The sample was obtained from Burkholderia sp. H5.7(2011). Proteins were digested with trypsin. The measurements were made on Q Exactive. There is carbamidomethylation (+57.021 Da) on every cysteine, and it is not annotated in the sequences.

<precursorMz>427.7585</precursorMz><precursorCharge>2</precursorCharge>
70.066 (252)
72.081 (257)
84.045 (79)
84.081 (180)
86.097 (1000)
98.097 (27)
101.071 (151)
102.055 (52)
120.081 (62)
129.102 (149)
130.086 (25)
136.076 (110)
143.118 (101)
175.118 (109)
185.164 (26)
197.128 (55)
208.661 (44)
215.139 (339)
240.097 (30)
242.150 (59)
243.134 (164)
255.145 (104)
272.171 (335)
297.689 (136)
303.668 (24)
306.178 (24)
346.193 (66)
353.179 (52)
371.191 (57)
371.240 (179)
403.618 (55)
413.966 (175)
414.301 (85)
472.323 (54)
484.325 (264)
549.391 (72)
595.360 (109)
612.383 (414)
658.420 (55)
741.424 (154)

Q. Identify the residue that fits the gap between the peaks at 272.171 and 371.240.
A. For a gap of 99.069, the match is valine (V), with residue mass 99.068.

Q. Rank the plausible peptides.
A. IEQIVPR 99%

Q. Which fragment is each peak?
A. 70.066 = imm P, 72.081 = imm V, 84.045 = imm E-H2O, 86.097 = imm L/I, 101.071 = imm Q, 102.055 = imm E, 175.118 = y1, 197.128 = internal VP, 215.139 = a2, 242.150 = internal QI, 243.134 = b2, 255.145 = y2-NH3, 272.171 = y2, 353.179 = b3-H2O, 371.191 = b3, 371.240 = y3, 484.325 = y4, 595.360 = y5-NH3, 612.383 = y5, 741.424 = y6

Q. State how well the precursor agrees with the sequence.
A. Referenced to the computed m/z of 427.7584, the error is +0.3 ppm.

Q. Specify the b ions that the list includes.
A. b2 and b3.

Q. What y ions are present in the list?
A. y1, y2, y3, y4, y5 and y6.